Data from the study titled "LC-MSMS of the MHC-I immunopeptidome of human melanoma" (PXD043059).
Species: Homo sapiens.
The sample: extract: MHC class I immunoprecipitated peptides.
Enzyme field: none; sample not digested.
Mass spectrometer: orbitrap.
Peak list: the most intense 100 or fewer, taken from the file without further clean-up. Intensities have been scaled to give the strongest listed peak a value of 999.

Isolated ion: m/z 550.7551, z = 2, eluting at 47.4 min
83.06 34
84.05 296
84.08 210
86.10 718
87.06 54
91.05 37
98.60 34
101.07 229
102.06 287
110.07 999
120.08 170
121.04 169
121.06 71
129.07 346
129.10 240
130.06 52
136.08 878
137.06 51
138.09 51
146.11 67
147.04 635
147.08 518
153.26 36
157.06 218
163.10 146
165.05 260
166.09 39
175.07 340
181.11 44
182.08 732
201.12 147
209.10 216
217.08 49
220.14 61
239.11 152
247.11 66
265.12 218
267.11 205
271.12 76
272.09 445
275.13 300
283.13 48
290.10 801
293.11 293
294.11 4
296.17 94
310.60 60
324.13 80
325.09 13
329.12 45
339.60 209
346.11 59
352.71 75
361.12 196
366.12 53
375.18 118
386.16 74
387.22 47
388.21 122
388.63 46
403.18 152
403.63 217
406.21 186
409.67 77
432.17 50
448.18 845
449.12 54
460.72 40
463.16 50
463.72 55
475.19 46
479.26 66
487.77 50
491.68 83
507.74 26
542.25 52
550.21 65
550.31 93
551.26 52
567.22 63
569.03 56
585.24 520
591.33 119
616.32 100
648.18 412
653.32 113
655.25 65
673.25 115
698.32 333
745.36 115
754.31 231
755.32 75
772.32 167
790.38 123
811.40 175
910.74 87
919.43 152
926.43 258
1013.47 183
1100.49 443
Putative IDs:
#1 SSDLLHHEY (99%)
Mods: none | Molecular formula: C48H69N13O17 | Precursor error: +2.0 ppm | Share of listed intensity explained: 59% | Bond coverage: 8 of 8 | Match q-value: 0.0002
Annotated peaks: 84.05: imm E-H2O; 86.10: imm L/I; 102.06: imm E; 110.07: imm H; 136.08: imm Y; 147.08: a2; 157.06: b2-H2O; 175.07: b2; 182.08: y1; 267.11: internal HE; 272.09: b3-H2O; 275.13: internal HH; 290.10: b3; 293.11: y2-H2O; 294.11: y2-H2O isotope; 375.18: a4; 388.21: internal LHH; 403.18: b4; 406.21: y6++; 448.18: y3; 463.72: y7++; 479.26: internal DLLH; 542.25: precursor-NH3++; 567.22: y4-H2O; 585.24: y4; 653.32: b6; 698.32: y5; 790.38: b7; 811.40: y6; 919.43: b8; 926.43: y7; 1013.47: y8; 1100.49: precursor